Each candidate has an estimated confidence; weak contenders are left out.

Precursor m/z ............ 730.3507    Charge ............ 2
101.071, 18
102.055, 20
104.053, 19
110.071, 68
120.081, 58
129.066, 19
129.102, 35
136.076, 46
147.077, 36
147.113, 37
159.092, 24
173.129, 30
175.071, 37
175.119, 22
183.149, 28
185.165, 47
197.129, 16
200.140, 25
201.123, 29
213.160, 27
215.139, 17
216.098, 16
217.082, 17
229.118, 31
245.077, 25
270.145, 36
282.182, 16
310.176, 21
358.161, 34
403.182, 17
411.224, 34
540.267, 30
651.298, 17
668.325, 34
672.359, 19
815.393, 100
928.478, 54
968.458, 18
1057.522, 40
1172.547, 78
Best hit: SSLDELFQETYK [99%]
Theoretical neutral mass: 1458.6878 Da
Precursor error: -0.7 ppm
Cleavages seen: 10 of 11
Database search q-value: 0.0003
Termini: one end was not made by the enzyme
Matched peaks: 147.113 -> y1+, 310.176 -> y2+, 411.224 -> y3+, 540.267 -> y4+, 668.325 -> y5+, 815.393 -> y6+, 928.478 -> y7+, 1057.522 -> y8+, 1172.547 -> y9+, 175.071 -> b2+, 403.182 -> b4+, 129.102 -> y1-H2O+, 651.298 -> y5-NH3+, 270.145 -> b3-H2O+, 147.077 -> a2+, 173.129 -> SL-CO internal, 201.123 -> SL internal, 217.082 -> DE-CO internal, 229.118 -> LD internal, 245.077 -> DE internal, 358.161 -> LDE internal, 101.071 -> imm Q, 102.055 -> imm E, 120.081 -> imm F, 136.076 -> imm Y

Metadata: Protease used: trypsin. The fragments were produced by HCD.